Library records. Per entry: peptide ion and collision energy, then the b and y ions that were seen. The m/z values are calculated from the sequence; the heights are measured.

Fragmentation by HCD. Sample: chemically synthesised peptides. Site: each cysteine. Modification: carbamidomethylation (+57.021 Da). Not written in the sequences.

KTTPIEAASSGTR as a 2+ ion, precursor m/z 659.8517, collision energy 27
175.119	2	y1
230.150	9	b2
331.198	24	b3
420.220	2	y4
494.757	22	y10++
507.252	5	y5
541.334	2	b5
545.280	26	y11++
578.289	11	y6
649.326	17	y7
670.377	5	b6
741.414	4	b7
778.369	16	y8
812.451	2	b8
891.453	3	y9
988.506	100	y10
1089.553	33	y11
1190.601	26	y12

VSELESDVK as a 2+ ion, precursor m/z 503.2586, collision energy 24
147.113	6	y1
187.108	48	b2
246.181	18	y2
316.150	13	b3
345.687	1	y6++
361.208	3	y3
410.208	4	y7++
429.234	7	b4
448.240	19	y4
453.724	11	y8++
558.277	3	b5
577.283	39	y5
645.309	1	b6
690.367	51	y6
760.336	6	b7
819.409	88	y7
859.404	1	b8
906.441	100	y8

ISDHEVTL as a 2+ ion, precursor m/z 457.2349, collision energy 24
132.102	33	y1
201.123	15	b2
233.150	40	y2
291.630	1	b5++
332.218	1	y3
341.164	4	b6++
391.688	19	b7++
400.693	4	y7++
453.209	4	b4
461.261	1	y4
582.252	12	b5
598.320	3	y5
681.320	35	b6
713.346	24	y6
782.368	42	b7
800.378	100	y7

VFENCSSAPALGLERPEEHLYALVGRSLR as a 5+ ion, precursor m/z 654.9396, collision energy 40
175.119	57	y1
247.144	50	b2
288.203	6	y2
344.217	3	y6++
375.235	7	y3
376.187	9	b3
400.759	5	y7++
428.923	3	y11+++
436.277	6	y8++
490.230	7	b4
517.809	23	y9++
547.302	6	y14+++
574.351	14	y10++
588.358	7	y5
599.336	11	y15+++
642.350	8	y16+++
642.880	15	y11++
650.260	3	b5
680.045	8	y17+++
699.052	62	y18+++
707.402	9	y12++
736.746	48	y19+++
760.425	58	y20+++
792.776	100	y21+++
800.510	4	y7
816.455	15	y22+++
820.449	24	y14++
845.466	21	y23+++
871.547	7	y8
874.477	14	y24+++
927.820	3	y25+++
1019.563	4	y17++
1034.611	7	y9
1048.074	4	y18++
1188.661	4	y21++

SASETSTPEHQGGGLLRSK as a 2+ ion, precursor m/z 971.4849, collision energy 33
159.076	7	b2
246.108	9	b3
526.802	10	y10++
639.849	25	y12++
730.457	12	y7
784.413	7	y15++
787.478	30	y8
892.450	15	y17++
915.537	22	y9
1052.596	28	y10
1278.691	100	y12
1379.739	19	y13
1466.771	11	y14
1567.819	15	y15

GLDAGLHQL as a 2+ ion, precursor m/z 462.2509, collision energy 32
132.102	4	y1
171.113	91	b2
260.160	16	y2
286.140	64	b3
319.685	1	y6++
357.177	6	b4
396.704	1	b8++
397.219	100	y3
414.198	1	b5
433.740	1	y8++
510.303	10	y4
567.325	45	y5
638.362	40	y6
664.341	1	b7
753.389	79	y7
792.400	1	b8

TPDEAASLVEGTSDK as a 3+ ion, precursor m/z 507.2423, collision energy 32
147.113	38	y1
199.108	10	b2
262.140	24	y2
314.135	10	b3
349.172	17	y3
443.177	17	b4
450.219	7	y4
507.241	100	y5
514.214	28	b5
585.251	33	b6
636.284	85	y6
672.284	62	b7
735.352	22	y7
785.368	39	b8
884.436	9	b9

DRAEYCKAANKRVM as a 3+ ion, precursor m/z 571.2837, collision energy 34
150.058	27	y1
324.187	10	y5++
395.224	25	y7++
459.271	12	y8++
472.215	37	b4
497.724	53	b8++
539.286	19	y9++
620.818	14	y10++
635.278	52	b5
647.366	52	y5
654.312	12	b11++
718.403	84	y6
720.858	14	y12++
789.440	100	y7
795.309	58	b6
917.535	16	y8
923.404	18	b7

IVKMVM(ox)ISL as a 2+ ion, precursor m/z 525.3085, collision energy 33
132.102	47	y1
213.160	40	b2
219.134	100	y2
286.185	1	b5++
332.218	5	y3
341.255	6	b3
359.703	36	b6++
416.245	2	b7++
459.761	9	b8++
468.766	2	y8++
472.295	17	b4
479.253	6	y4
571.364	20	b5
718.399	66	b6
831.483	15	b7
837.457	35	y7
918.515	7	b8
936.526	15	y8

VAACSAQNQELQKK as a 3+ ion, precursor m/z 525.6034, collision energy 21
147.113	1	y1
171.113	36	b2
242.150	6	b3
258.679	1	y4++
275.208	1	y2
323.200	1	y5++
387.229	1	y6++
402.181	2	b4
403.266	1	y3
444.251	1	y7++
508.280	1	y8++
516.350	1	y4
543.799	3	y9++
560.250	1	b6
587.315	13	y10++
645.393	1	y5
667.330	21	y11++
688.308	1	b7
702.849	100	y12++
738.367	37	y13++
773.452	1	y6
887.495	1	y7
1015.553	1	y8
1059.452	1	b10
1086.590	1	y9
1173.622	1	y10

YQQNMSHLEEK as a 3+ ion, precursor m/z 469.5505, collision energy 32
147.113	100	y1
276.155	48	y2
292.129	41	b2
328.174	11	y5++
371.690	8	y6++
405.198	23	y3
420.188	3	b3
437.210	6	y7++
494.232	17	y8++
518.282	49	y4
534.231	7	b4
558.261	8	y9++
622.290	5	y10++
655.341	34	y5
742.373	65	y6
873.413	19	y7
987.456	24	y8